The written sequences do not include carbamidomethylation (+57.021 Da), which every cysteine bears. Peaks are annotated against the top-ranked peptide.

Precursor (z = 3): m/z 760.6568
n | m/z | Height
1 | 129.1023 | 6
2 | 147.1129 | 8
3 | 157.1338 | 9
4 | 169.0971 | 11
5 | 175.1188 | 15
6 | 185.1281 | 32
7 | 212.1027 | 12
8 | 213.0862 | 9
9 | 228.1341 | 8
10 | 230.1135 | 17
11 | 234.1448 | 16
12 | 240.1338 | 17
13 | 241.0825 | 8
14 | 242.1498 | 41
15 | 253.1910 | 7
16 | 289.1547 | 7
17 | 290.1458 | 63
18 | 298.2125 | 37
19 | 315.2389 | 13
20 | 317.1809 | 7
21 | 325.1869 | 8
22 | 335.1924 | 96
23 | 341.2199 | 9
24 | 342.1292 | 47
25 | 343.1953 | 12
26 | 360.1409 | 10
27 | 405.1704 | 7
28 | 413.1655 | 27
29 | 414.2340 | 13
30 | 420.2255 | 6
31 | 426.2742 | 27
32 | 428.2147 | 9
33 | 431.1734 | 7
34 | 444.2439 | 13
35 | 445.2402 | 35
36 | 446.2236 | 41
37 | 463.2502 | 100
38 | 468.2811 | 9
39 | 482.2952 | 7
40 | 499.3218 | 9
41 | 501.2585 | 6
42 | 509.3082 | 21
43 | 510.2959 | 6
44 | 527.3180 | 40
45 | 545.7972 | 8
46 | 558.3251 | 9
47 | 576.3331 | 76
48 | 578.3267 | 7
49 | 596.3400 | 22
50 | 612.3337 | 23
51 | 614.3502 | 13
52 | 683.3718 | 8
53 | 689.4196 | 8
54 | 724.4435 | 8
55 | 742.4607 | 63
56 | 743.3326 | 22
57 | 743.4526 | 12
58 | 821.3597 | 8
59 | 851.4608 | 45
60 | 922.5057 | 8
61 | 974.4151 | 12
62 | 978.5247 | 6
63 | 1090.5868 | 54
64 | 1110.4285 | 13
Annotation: 175.1188: y1, 821.3597: y8, 1110.4285: y10, 974.4151: b9
Sequences that fit:
  GYIGTHCGQPVCESGCLN(deam)GGR [tentative]
Observed mass: 2278.949 Da

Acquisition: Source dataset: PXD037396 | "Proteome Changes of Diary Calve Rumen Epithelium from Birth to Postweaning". Species sampled: Bos taurus. Experimental condition: strain: Holstein; material: rumen epithelium. Enzyme: trypsin. Instrument: Q Exactive HF, HCD.